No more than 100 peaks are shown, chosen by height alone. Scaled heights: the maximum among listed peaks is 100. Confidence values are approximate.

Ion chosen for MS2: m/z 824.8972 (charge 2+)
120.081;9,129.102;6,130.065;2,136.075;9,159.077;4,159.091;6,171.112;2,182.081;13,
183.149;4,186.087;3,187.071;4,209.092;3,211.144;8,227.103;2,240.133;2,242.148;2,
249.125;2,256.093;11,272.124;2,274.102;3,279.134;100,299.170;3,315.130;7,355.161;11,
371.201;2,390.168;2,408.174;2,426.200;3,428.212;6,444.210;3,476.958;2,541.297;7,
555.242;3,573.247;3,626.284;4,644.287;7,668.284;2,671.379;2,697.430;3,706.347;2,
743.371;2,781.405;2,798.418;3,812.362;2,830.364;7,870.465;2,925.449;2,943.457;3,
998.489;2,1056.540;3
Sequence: DASVAEAWLLGQEPY (near certain)
Mods: none; Formula: C75H109N17O25; Matched intensity: 79%; Backbone bonds with an ion: 11 of 14; Source protein: Spectrin beta chain, non-erythrocytic 1 (Sptbn1, Q62261); Protein's organism: Mus musculus; Specificity: one end was not made by the enzyme; Order not shown by the fragments: D1-A2, V4-A5, G11-Q12
Annotated peaks: y_1 +Y = 182.08; y_2 +P = 279.13; y_3 +E = 408.17; y_6 +LGQ = 706.35; b_2 +DA = 187.07; b_3 +S = 274.10; b_5 +VA = 444.21; b_6 +E = 573.25; b_7 +A = 644.29; b_8 +W = 830.36; b_9 +L = 943.46; b_10 +L = 1056.54; y_3-18 = 390.17; b_3-18 = 256.09; b_4-18 = 355.16; b_5-18 = 426.20; b_6-18 = 555.24; b_7-18 = 626.28; b_8-18 = 812.36; b_9-18 = 925.45; a_2 = 159.08; VA internal = 171.11; GQ internal = 186.09; EP-18 internal = 209.09; EP internal = 227.10; AEA internal = 272.12; LGQ internal = 299.17; GQE internal = 315.13; LGQE internal = 428.21; Imm-Y = 136.08; Imm-W = 159.09

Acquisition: Organism of origin: Mus musculus. Enzymatic digestion was performed using trypsin. These spectra were measured on Q Exactive.